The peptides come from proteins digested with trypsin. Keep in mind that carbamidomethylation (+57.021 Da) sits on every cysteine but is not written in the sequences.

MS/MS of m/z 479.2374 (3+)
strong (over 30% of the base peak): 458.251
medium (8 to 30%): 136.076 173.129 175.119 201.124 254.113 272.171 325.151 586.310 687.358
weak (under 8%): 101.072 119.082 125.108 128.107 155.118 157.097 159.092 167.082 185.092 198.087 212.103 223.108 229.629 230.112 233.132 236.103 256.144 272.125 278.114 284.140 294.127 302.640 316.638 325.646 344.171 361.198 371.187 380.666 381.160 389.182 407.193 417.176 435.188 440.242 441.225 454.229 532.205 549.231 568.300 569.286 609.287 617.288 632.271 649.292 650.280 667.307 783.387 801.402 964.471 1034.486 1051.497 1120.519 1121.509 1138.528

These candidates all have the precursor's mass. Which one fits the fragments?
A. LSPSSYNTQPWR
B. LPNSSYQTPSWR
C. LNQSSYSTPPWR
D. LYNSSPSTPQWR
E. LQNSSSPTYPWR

A.

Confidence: near certain, 99%
Assigned peaks: 175.12 [y1 +R], 361.20 [y2 +W], 458.25 [y3 +P], 229.63 [y3++], 586.31 [y4 +Q], 687.36 [y5 +T], 801.40 [y6 +N], 964.47 [y7 +Y], 1051.50 [y8 +S], 1138.53 [y9 +S], 201.12 [b2 +LS], 344.17 [y2-NH3], 440.24 [y3-H2O], 441.23 [y3-NH3], 568.30 [y4-H2O], 569.29 [y4-NH3], 783.39 [y6-H2O], 1120.52 [y9-H2O], 1121.51 [y9-NH3], 609.29 [y10-H2O++], 454.23 [b5-H2O], 617.29 [b6-H2O], 173.13 [a2], 157.10 [int(SP-CO)], 167.08 [int(SP-H2O)], 185.09 [int(SP)], 212.10 [int(TQ-H2O)], 230.11 [int(TQ)], 254.11 [int(SPS-H2O)], 256.14 [int(PW-CO)], 272.13 [int(SPS)], 278.11 [int(YN)], 284.14 [int(PW)], 435.19 [int(PSSY)], 549.23 [int(PSSYN)], 650.28 [int(PSSYNT)], 101.07 [immonium Q], 136.08 [immonium Y], 159.09 [immonium W]